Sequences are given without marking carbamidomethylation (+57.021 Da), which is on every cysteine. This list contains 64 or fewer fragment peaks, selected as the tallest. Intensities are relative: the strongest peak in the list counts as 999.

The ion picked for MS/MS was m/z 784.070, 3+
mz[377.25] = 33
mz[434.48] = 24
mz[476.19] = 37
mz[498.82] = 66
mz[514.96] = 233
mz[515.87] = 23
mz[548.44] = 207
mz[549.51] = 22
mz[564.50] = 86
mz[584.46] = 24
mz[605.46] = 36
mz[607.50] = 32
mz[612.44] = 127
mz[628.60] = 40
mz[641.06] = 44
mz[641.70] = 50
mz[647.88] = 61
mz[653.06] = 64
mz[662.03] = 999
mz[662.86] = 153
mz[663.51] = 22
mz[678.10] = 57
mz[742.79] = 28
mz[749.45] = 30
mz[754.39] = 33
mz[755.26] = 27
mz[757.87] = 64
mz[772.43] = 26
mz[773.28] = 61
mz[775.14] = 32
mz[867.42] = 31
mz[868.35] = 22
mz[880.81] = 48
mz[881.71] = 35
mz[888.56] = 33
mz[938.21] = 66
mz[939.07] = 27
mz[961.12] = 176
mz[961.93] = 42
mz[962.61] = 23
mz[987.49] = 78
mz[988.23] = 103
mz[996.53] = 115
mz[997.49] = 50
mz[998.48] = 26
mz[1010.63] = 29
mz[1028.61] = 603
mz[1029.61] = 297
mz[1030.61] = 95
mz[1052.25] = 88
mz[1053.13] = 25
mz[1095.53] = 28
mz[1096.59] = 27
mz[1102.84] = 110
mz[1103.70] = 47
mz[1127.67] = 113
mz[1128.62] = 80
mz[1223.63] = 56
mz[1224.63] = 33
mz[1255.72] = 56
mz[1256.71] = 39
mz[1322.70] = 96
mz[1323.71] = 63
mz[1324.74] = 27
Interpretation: HMEDQILEVQVPVQEVVETK (almost certain, 99%)
Matched intensity: 69%
From protein: Transcription termination/antitermination protein NusG (nusG, A0AAC9QTX5)
Residues: 36-55
Taxon: Eubacterium limosum
Residues whose order the peaks leave open: H1-I6, P12-E15
Explained peaks:
377.25: y3
476.19: y4
1028.61: y9
514.96: y9 2+
1127.67: y10
564.50: y10 2+
1255.72: y11
628.60: y11 2+
678.10: y12 2+
754.39: b6
867.42: b7
996.53: b8
1095.53: b9
548.44: b9 2+
1223.63: b10
612.44: b10 2+
1322.70: b11
662.03: b11 2+
888.56: b15 2+
938.21: b16 2+
1052.25: b18 2+
1102.84: b19 2+
1010.63: y9-H2O
997.49: b8 iso1
1029.61: y9 iso1
1128.62: y10 iso1
1224.63: b10 iso1
1256.71: y11 iso1
1323.71: b11 iso1

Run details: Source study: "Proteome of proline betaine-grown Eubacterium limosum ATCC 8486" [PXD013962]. Source organism: Eubacterium limosum. The sample: strain: ATCC 8486; material: cells; medium: defined medium with 50 mM proline betaine; treatment: growth substrate proline betaine. Proteolysis was carried out with trypsin. Measurements were performed with Orbitrap Fusion as the instrument. Low-resolution MS/MS; allow 0.5 m/z on fragment masses.